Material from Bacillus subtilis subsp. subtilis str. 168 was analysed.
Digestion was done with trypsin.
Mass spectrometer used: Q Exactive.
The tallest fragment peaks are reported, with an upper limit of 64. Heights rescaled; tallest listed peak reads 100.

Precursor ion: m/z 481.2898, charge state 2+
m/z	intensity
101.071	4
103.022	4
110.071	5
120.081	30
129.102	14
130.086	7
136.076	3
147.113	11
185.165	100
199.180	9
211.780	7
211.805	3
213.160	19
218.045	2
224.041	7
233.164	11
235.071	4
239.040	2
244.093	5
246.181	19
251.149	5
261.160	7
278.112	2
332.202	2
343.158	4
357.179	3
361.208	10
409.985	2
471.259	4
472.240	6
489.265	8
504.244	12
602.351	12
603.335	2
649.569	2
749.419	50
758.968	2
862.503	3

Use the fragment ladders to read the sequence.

A precursor at m/z 481.2898 with charge 2+ means a neutral mass of 960.565 Da.

We read the y series from the C-terminus, starting from water plus a proton (19.018):
y1 147.113: +128.095 = K
y2 246.181: +99.068 = V
y3 361.208: +115.027 = D
y4 489.265: +128.057 = Q
y5 602.351: +113.086 = L/I
y6 749.419: +147.068 = F
y7 862.503: +113.084 = L/I
Beyond the last y ion, up to the whole peptide (MH+): 99.07 = V

The matched peptide reads VIFLQDVK and has a calculated mass of 960.564 Da. Note that the steps do not separate L from I.

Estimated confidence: very strong
Ion assignments: [(101.071, "Imm-Q"), (120.081, "Imm-F"), (129.102, "y1-H2O+"), (130.086, "y1-NH3+"), (147.113, "y1+"), (185.165, "a2+"), (213.160, "b2+"), (233.164, "internal-IF-CO"), (244.093, "internal-QD"), (246.181, "y2+"), (261.160, "internal-IF"), (357.179, "internal-LQD"), (361.208, "y3+"), (471.259, "y4-H2O+"), (472.240, "y4-NH3+"), (489.265, "y4+"), (504.244, "internal-FLQD"), (602.351, "y5+"), (749.419, "y6+"), (862.503, "y7+")]